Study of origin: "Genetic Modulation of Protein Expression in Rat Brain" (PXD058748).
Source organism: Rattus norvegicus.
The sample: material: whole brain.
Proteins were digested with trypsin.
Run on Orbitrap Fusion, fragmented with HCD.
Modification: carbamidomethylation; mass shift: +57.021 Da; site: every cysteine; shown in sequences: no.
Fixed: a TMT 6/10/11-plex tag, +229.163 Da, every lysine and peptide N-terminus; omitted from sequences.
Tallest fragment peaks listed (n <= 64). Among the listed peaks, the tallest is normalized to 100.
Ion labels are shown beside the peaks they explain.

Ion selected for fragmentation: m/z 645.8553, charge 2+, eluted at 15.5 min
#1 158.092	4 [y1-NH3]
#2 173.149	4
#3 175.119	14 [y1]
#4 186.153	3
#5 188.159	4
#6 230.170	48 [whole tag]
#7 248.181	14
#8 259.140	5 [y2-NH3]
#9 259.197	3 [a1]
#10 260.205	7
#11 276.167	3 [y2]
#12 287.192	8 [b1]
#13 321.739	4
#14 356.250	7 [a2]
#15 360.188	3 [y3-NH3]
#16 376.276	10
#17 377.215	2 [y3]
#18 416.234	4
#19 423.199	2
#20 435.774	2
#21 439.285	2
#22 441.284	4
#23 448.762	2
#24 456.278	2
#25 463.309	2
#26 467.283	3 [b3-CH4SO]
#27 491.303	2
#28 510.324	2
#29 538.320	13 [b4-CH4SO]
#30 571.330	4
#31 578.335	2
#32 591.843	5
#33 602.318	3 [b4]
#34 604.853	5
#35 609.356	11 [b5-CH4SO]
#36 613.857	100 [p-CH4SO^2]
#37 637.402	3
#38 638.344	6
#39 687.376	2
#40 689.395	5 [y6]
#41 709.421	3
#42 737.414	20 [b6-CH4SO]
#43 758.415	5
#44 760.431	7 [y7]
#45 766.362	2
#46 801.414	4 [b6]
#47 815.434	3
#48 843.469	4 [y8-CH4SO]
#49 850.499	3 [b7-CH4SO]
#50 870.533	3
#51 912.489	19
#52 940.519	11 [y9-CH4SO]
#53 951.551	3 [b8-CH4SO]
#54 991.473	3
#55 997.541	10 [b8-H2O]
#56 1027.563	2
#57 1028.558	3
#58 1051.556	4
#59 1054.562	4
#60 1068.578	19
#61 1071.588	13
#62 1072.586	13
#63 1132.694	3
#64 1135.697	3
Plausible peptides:
* GPM[+15.9949]AAQITTR - almost certain
Chemical formula: C51[13C]4H96N15[15N]O17S
Calculated mass: 1289.6965 Da
Bonds covered: 7 of 9
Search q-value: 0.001
Protein match: Microtubule-actin crosslinking factor 1 (Macf1, M9MMM9)
Precursor neutral mass: 1289.696 Da
Residues whose order the peaks leave open: P2-M3, A5-Q6